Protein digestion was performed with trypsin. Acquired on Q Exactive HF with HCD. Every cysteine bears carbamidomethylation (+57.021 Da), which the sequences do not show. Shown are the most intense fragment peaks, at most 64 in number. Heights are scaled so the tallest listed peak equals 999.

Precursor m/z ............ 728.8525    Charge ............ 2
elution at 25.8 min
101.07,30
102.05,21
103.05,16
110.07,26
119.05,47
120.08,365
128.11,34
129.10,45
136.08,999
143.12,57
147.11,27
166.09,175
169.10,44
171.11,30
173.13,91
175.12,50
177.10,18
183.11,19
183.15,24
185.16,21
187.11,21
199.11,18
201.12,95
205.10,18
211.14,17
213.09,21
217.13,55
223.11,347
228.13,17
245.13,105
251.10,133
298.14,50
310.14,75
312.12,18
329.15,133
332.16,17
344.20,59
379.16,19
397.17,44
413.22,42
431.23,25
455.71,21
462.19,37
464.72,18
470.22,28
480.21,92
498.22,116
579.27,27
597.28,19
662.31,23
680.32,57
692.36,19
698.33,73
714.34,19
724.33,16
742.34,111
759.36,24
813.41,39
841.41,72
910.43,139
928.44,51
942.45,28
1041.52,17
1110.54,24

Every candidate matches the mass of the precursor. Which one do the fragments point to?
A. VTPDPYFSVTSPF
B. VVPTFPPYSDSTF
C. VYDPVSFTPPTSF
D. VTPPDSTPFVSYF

VTPPDSTPFVSYF, choice D.

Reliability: high
Annotation:
y1 +F	166.09
y2 +Y	329.15
y5 +FVS	662.31
y6 +P	759.36
b2 +VT	201.12
b6	597.28
b7 +T	698.33
b9 +PF	942.45
b10 +V	1041.52
b2-H2O	183.11
b6-H2O	579.27
b7-H2O	680.32
b11-H2O	1110.54
a2	173.13
int VS-H2O	169.10
int TP-CO	171.11
int VS	187.11
int TP	199.11
int PD	213.09
int PF-CO	217.13
int SY-CO	223.11
int PF	245.13
int SY	251.10
int PPD	310.14
int PFV	344.20
int PPDS	397.17
int PFVS	431.23
int PPDST	498.22
imm F	120.08
imm Y	136.08